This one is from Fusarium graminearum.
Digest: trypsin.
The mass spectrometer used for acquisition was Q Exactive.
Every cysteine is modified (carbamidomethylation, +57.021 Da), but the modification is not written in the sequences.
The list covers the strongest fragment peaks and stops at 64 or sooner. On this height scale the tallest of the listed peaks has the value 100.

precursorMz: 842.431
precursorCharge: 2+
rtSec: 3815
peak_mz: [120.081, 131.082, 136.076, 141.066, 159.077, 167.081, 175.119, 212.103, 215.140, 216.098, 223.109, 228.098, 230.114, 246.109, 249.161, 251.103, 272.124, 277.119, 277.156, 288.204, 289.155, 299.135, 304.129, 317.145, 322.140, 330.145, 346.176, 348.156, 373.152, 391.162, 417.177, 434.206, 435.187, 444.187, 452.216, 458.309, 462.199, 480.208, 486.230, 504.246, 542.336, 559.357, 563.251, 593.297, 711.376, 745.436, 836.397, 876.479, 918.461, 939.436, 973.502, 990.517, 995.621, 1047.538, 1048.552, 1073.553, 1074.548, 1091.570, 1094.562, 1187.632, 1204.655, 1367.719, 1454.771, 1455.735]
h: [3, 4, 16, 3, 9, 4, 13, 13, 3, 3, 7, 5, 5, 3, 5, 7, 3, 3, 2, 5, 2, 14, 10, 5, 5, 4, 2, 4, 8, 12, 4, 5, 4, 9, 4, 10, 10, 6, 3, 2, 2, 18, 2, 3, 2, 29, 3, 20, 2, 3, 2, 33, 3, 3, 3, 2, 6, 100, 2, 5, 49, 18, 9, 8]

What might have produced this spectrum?
1. ASASYITNMWTGLIR [99%]

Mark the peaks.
{"1091.570": "y9", "1204.655": "y10", "990.517": "y8", "745.436": "y6", "876.479": "y7", "1367.719": "y11", "559.357": "y5", "136.076": "immonium Y", "299.135": "b4-H2O", "212.103": "b3-H2O", "175.119": "y1", "458.309": "y4", "304.129": "internal ASY-H2O", "462.199": "b5-H2O", "159.077": "b2", "223.109": "internal SY-CO", "251.103": "internal SY", "1074.548": "y9-NH3", "480.208": "b5", "288.204": "y2", "1187.632": "y10-NH3", "317.145": "b4", "322.140": "internal ASY", "228.098": "internal SAS-H2O", "230.114": "b3", "249.161": "internal YI-CO", "452.216": "a5", "131.082": "a2", "141.066": "b2-H2O", "246.109": "internal SAS", "215.140": "internal IT", "593.297": "b6", "216.098": "internal TN", "939.436": "b9", "1073.553": "y9-H2O", "277.156": "internal YI", "973.502": "y8-NH3", "542.336": "y5-NH3"}

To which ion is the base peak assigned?
What appears at m/z 1091.570 is y9, namely the last 9 residues (TNMWTGLIR), charge 1+.

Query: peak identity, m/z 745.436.
m/z: 745.436 | Ion: y6 | Description: the last 6 residues (WTGLIR), charge 1+